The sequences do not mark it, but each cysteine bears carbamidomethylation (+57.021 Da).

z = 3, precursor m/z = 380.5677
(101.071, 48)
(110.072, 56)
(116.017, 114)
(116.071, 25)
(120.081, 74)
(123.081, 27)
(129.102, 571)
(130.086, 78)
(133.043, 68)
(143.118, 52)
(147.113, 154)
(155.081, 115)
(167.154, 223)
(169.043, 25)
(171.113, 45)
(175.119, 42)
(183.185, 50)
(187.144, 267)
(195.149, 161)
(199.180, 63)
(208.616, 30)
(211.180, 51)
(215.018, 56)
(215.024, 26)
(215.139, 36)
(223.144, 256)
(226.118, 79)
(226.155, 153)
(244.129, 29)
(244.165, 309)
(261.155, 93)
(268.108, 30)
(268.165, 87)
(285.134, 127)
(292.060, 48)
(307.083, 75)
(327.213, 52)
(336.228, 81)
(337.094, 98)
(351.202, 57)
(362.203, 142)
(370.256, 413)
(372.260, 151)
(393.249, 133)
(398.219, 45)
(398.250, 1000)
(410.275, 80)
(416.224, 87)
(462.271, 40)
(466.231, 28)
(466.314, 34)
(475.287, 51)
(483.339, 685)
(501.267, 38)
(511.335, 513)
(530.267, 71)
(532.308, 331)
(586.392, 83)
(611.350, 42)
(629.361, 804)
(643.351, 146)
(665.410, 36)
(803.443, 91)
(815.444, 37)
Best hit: RLGALPGLTNK
Confidence in the match: confident
Other possibilities: none in contention
Molecular formula: C50H90N16O14 | Monoisotopic mass: 1138.6822 Da | Precursor error: -0.9 ppm | Share of listed intensity explained: 56% | From protein: Small ribosomal subunit protein uS4c (rps4, Q3C1H5) | Location: 14-24 | Neutral mass: 1138.681 Da | Residues whose order the peaks leave open: R1-G3
Peak identities:
398.250 b4
629.361 y6
483.339 a5
129.102 y1-H2O
511.335 b5
370.256 a4
532.308 y5
147.113 y1
362.203 y3
261.155 y2
268.165 LPG internal
130.086 y1-NH3
327.213 b3
475.287 y4
611.350 y6-H2O
665.410 b7
244.129 y2-NH3

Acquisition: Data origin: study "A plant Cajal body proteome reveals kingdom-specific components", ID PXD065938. Origin (species): Nicotiana benthamiana. Digested with trypsin. Fragments with a clear isotope pattern were recalculated as singly charged ions.